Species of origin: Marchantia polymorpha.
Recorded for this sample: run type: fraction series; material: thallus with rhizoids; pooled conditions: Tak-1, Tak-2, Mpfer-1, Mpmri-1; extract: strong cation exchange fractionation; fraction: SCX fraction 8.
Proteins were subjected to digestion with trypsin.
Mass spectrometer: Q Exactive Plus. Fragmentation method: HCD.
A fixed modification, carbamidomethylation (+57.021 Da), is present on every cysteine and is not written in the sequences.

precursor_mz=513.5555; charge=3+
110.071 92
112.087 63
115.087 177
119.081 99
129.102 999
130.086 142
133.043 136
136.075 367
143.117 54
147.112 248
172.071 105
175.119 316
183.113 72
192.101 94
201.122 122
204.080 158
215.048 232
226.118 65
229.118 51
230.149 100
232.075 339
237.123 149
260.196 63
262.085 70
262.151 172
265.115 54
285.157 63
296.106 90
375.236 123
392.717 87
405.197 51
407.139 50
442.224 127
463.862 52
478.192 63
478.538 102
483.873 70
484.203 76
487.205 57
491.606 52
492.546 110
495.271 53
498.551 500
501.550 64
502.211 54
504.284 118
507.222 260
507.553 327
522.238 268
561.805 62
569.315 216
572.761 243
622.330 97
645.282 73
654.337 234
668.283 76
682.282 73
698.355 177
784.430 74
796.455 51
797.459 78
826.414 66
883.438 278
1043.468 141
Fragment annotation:
Y immonium 136.075
b2 232.075
precursor-H2O(3+) 507.553
y1 175.119
y8 883.438
y9(2+) 522.238
y10(2+) 572.761
y5 569.315
y6 698.355
y2 262.151
a2 204.080
y9 1043.468
C(cam) immonium 133.043
y8(2+) 442.224
y3 375.236
H immonium 110.071
y11-H2O(2+) 645.282
y7 826.414
R-NH3 immonium 112.087
y4-NH3 495.271
y7-NH3(2+) 405.197
Best hit: ACYTCGQEGHISR (0.99)
Mods: only the fixed ones; Chemical formula: C61H95N21O22S2; Monoisotopic mass: 1537.6402 Da; Mass error: +2.9 ppm; Explained intensity: 41%; Bonds covered: 10 of 12; Neutral mass: 1537.645 Da